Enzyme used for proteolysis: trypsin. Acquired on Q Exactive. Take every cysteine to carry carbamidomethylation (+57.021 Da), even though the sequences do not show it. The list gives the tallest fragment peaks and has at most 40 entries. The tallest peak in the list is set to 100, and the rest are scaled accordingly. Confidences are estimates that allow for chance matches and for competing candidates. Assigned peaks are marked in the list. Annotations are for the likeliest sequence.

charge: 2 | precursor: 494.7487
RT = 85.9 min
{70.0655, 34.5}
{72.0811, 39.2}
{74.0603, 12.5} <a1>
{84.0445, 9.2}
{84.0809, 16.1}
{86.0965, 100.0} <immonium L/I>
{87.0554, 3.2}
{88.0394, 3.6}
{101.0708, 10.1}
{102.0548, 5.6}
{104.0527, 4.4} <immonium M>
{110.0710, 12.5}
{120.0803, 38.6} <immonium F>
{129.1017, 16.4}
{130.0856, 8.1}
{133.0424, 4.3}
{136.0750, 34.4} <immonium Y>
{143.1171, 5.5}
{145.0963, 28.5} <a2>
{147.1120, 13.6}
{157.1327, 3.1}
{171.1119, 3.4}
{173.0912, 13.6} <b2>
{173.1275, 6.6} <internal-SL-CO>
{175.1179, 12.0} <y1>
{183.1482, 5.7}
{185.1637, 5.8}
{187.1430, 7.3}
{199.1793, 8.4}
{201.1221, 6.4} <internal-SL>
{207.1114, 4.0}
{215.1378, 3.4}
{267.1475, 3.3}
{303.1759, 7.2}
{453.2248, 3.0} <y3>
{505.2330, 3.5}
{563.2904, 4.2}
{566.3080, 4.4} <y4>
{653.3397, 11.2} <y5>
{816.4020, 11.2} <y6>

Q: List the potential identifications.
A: TAYSLFMR [very strong, 99%]